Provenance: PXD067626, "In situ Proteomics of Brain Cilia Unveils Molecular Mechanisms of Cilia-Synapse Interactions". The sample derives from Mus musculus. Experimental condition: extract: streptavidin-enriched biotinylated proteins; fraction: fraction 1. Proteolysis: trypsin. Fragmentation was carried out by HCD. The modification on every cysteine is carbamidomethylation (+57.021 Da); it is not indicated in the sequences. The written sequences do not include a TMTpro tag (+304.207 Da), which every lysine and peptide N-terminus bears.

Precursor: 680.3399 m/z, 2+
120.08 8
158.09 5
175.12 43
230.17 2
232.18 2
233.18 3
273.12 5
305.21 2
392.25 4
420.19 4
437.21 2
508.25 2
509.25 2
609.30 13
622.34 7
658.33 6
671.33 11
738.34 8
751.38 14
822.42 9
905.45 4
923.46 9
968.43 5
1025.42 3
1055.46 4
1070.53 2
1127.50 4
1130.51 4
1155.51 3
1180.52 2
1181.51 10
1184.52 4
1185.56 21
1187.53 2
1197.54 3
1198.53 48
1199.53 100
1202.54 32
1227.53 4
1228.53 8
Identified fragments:
y1 +R	175.12
y3 +FD	437.21
y5 +AT	609.30
y6 +E	738.34
y8 +TE	968.43
b1 +S	392.25
b3 +TE	622.34
b4 +E	751.38
b5 +A	822.42
b6 +T	923.46
b7 +F	1070.53
b8 +D	1185.56
y1-17	158.09
y2-17	273.12
y3-17	420.19
b6-18	905.45
p-18(2+)	671.33
F immonium	120.08
tag ion	305.21
Sequences that fit:
1. STEEATFDR | secure
Modified residues: only the fixed ones | Theoretical neutral mass: 1358.6639 Da | Precursor mass error: +1.0 ppm | Intensity explained: 41% | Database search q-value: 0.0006 | Species: Mus musculus | Measured neutral mass: 1358.665 Da | Cleavage: one end was not made by the enzyme